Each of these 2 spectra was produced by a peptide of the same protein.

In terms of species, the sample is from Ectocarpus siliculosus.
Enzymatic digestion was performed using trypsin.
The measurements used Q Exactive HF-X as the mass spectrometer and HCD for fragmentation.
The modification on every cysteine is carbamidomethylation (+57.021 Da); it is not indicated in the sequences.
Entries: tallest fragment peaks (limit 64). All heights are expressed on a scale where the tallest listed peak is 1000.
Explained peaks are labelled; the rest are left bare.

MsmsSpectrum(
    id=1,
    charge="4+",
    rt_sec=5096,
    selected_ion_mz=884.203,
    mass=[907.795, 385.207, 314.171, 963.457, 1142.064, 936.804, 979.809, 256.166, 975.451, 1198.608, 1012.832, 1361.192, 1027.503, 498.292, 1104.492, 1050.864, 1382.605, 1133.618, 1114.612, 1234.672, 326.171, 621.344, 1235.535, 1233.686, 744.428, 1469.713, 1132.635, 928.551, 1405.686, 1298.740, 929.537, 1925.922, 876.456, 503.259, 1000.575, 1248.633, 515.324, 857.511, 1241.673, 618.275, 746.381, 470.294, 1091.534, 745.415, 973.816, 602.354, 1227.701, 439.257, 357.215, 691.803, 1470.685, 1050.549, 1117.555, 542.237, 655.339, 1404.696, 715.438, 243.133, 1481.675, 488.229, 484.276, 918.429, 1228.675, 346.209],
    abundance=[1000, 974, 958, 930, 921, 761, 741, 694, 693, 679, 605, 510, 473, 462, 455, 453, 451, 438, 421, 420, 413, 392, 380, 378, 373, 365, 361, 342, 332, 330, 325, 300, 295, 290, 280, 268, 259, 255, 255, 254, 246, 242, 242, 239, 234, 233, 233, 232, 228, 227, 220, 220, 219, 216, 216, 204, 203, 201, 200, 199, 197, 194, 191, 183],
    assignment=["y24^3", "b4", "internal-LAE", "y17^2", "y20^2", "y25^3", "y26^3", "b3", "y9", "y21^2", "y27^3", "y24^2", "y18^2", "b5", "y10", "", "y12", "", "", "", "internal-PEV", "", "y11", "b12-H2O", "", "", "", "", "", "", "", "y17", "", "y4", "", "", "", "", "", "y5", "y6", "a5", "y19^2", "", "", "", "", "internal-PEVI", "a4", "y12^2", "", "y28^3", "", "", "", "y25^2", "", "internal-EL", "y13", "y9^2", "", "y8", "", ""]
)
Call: ALAELVESPEVITQKPSFIVFMEGGDKDEQAR
Estimated probability: 0.99
Other candidates: none found
Likely interfering peptide: LRLQNVAQGNFIALNGDILSPLASK, charge 3, m/z 884.83; its peaks: y5 (515.32) | y6 (602.35) | y7 (715.44) | y10 (1000.58) | y11 (1114.61) | y12 (1227.70) | b11 (1241.67) | y13 (1298.74)

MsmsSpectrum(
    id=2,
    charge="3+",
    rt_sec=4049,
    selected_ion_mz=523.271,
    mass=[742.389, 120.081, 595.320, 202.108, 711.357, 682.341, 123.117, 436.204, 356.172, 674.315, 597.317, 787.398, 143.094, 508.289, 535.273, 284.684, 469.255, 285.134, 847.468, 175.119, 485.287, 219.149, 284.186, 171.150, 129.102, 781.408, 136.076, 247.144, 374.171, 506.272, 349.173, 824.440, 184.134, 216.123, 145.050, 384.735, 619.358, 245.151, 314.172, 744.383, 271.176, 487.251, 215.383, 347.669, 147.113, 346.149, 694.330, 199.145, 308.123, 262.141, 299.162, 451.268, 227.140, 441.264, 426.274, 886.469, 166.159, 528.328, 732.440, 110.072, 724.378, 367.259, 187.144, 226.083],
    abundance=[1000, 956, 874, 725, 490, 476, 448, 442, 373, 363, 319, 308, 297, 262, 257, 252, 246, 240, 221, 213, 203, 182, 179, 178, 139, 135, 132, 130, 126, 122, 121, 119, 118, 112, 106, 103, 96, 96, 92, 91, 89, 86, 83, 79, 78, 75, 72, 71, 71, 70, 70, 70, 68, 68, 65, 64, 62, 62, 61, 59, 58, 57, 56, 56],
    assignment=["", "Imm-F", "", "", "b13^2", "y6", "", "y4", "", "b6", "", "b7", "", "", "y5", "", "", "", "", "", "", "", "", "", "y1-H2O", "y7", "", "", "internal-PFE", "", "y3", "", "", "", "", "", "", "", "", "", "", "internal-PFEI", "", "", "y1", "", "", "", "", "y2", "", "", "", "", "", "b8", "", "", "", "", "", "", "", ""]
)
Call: DGKPFEIVFVSSDK
Estimated probability: 0.99
Other candidates: none found
Likely interfering peptide: FHAIQNIFSGYIR, charge 3, m/z 522.61; its peaks: y1 (175.12) | b2 (285.13) | b3 (356.17) | y3 (451.27) | b4 (469.26) | y4 (508.29) | y5 (595.32) | b5 (597.32) | y6 (742.39) | b7 (824.44)

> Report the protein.
Thioredoxin (Esi_0023_0152, D8LJ01).

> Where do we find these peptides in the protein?
DGKPFEIVFVSSDK (290-303), ALAELVESPEVITQKPSFIVFMEGGDKDEQAR (375-406).

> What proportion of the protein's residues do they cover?
Residue count: 46 covered of 528 total (9%).